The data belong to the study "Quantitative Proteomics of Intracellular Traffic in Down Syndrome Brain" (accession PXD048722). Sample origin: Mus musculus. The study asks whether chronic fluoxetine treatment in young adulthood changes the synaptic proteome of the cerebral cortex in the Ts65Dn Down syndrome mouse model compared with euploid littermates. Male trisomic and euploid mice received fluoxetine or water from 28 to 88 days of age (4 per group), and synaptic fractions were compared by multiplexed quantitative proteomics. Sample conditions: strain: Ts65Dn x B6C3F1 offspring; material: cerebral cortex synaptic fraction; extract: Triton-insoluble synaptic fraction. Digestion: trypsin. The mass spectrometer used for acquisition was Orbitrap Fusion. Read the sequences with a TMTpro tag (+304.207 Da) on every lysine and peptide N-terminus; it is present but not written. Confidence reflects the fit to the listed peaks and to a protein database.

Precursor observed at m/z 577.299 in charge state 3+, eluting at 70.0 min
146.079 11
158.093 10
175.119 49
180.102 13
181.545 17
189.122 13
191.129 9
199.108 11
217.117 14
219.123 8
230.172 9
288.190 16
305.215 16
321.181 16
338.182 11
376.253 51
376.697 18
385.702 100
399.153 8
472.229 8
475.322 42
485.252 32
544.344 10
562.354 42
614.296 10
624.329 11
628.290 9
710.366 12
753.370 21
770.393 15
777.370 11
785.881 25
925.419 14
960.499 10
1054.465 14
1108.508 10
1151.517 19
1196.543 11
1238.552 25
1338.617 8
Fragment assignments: 175.119: y1 +R, 338.182: y2 +Y, 485.252: y3 +F, 321.181: y4^2+ +R, 770.393: y5 +E, 385.702: y5^2+, 628.290: y10^2+, 376.253: b1 +A, 475.322: b2 +V, 562.354: b3 +S, 960.499: b7, 158.093: y1-NH3, 624.329: y4-NH3, 753.370: y5-NH3, 376.697: y5-H2O^2+, 925.419: y7-NH3, 1054.465: y8-NH3, 1151.517: y9-NH3, 1238.552: y10-NH3, 544.344: b3-H2O, 399.153: internal PEGD, 305.215: cleaved tag
Leading candidate: AVSPEGDERFYR
Certainty: near certain, 99%
Other candidates: -
Modified residues: only the fixed ones; Formula: C70[13C]7H117N19[15N]2O24; Calculated monoisotopic mass: 1728.8756 Da; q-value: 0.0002; From protein: Rho GTPase-activating protein 32 (Arhgap32, Q811P8); Neutral mass: 1728.875 Da